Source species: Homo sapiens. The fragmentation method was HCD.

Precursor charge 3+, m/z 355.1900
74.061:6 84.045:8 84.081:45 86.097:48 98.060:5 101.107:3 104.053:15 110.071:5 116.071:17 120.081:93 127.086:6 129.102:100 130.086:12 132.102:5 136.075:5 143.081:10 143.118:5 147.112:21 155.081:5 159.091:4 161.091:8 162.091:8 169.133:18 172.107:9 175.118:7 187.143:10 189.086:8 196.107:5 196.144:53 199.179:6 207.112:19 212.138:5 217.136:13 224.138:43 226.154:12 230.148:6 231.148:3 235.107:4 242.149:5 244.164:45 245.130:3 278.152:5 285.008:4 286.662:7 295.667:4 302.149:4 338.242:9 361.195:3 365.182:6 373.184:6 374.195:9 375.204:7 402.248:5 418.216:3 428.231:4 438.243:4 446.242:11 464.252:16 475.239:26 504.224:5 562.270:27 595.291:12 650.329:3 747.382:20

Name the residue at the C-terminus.
That is lysine (K).

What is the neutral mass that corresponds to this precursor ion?
In daltons, 1062.548, from (m/z − 1.00728) × 3.

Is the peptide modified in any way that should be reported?
Nope.

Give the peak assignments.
{"y1-18": 129.102, "Imm-F": 120.081, "y2": 244.164, "Imm-K-17": 84.081, "y1": 147.112, "y7": 747.382, "Imm-M": 104.053, "y2-18": 226.154, "y1-17": 130.086, "y4": 446.242, "y7^2": 374.195, "b2": 189.086, "a2": 161.091, "y3": 375.204, "internal PGFA": 373.184, "y1^2": 74.061, "internal PGFAM": 504.224, "y4-18": 428.231, "y8^2": 438.243, "internal PGF": 302.149, "Imm-K": 101.107, "y6": 650.329}

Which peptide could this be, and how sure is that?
{"STKPGFAMPK": 0.99}

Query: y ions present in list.
y1, y2, y3, y4, y6, y7 and y8.

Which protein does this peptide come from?
Protein AHNAK2 (AHNAK2, Q8IVF2), residues 5016 to 5025.

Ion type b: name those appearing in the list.
b2.